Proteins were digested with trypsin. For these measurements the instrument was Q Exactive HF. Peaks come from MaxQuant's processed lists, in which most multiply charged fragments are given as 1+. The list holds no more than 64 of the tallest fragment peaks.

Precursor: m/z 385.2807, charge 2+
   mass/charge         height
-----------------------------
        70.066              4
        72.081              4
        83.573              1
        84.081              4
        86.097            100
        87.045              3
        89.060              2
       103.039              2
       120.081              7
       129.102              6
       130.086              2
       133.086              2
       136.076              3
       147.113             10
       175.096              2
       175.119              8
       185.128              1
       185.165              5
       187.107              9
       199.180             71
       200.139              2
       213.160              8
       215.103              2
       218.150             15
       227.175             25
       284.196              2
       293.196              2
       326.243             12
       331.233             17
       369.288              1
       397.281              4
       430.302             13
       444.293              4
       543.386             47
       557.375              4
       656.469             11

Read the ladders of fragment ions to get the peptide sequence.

Precursor neutral mass is 768.547 Da (m/z 385.2807, charge state 2+).

y ladder, read from the C-terminal end, beginning with water plus a proton (19.018):
y1 147.113: +128.095 = K
y2 218.150: +71.037 = A
y3 331.233: +113.083 = L/I
y4 430.302: +99.069 = V
y5 543.386: +113.084 = L/I
y6 656.469: +113.083 = L/I
From: last y ion; to: whole peptide (MH+); difference: 113.09 = L/I

The matched sequence, LLLVLAK, has a theoretical mass of 768.547 Da. Caveat: nothing in these steps tells L from I.

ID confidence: fairly high
Other contenders: ILLVIAK (very low)
What each peak is for the leading candidate:
72.081: Imm-V
84.081: Imm-K-NH3
86.097: Imm-L/I
129.102: y1-H2O
130.086: y1-NH3
147.113: y1
185.128: internal-LA
185.165: internal-LV-CO
199.180: a2
200.139: y2-H2O
213.160: internal-LV
218.150: y2
227.175: b2
284.196: internal-VLA
326.243: internal-LLV
331.233: y3
397.281: internal-LVLA
430.302: y4
543.386: y5
656.469: y6